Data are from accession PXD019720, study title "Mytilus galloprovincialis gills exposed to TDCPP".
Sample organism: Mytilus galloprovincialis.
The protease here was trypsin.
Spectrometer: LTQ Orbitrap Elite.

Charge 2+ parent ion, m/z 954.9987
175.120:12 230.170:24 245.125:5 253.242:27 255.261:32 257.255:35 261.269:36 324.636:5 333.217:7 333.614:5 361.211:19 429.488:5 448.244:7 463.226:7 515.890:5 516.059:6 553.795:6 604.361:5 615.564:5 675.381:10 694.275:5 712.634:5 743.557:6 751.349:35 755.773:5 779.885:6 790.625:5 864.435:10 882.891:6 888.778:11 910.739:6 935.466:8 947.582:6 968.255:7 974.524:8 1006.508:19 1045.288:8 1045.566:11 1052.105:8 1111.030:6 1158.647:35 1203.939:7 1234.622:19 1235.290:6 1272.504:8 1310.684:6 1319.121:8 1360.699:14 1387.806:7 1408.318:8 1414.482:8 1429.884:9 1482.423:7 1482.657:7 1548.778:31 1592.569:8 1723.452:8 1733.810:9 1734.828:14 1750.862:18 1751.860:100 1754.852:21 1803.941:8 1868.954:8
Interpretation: [TMT6plex]-MSTSDLAAVEIVGGSSR, probability 99%
PTMs: a TMT 6/10/11-plex tag on the N-terminus | Precursor error: +0.2 ppm | Share of listed intensity explained: 34% | Backbone bonds with an ion: 10 of 16 | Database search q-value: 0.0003
Interpreted peaks: y1 175.120 | tag ion 230.170 | y2-NH3 245.125 | a1 333.217 | b1 361.211 | b2 448.244 | y5 463.226 | y7 675.381 | b5 751.349 | b6 864.435 | b7 935.466 | y10 974.524 | b8 1006.508 | y11 1045.566 | y12 1158.647 | b10 1234.622 | y14 1360.699 | y16 1548.778